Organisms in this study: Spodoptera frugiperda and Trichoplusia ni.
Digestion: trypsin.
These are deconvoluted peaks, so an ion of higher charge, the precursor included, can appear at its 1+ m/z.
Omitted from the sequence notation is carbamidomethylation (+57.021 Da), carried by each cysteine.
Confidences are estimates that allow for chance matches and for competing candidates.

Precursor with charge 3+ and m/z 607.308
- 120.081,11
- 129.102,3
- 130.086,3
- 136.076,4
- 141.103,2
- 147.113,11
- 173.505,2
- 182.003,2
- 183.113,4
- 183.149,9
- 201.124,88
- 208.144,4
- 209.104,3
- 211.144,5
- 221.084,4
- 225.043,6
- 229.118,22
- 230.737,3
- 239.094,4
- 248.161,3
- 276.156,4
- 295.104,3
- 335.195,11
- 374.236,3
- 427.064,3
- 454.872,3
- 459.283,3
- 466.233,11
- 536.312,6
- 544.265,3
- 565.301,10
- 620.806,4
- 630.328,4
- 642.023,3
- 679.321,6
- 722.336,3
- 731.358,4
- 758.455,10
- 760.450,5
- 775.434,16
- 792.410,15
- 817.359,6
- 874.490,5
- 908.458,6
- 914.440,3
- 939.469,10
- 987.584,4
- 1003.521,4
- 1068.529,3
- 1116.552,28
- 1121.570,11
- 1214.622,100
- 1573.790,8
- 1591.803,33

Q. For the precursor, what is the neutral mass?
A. Taking the proton mass 1.00728 off the m/z and then multiplying by 3 gives 1818.902 Da.

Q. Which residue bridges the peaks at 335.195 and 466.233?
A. The difference is 131.038, which corresponds to methionine (M), residue mass 131.040.

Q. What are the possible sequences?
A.
1. DILGYHTNMPIVMSTK	secure, 99%

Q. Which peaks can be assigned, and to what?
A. 147.113 [y1], 248.161 [y2], 335.195 [y3], 466.233 [y4], 565.301 [y5], 775.434 [y7], 1121.570 [y10], 1591.803 [y14], 229.118 [b2], 914.440 [b8], 129.102 [y1-H2O], 130.086 [y1-NH3], 620.806 [y11-H2O^2+], 731.358 [y13-NH3^2+], 1573.790 [y14-H2O], 201.124 [a2], 183.149 [PI-CO internal], 211.144 [PI internal], 136.076 [imm(Y)]

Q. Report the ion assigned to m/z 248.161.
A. The peak at m/z 248.161 comes from y2, that is, the last 2 residues (TK), charge 1+.

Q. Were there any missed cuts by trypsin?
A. No, none.

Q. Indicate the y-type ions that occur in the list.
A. y1, y2, y3, y4, y5, y7, y10 and y14.

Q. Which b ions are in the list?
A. b2 and b8.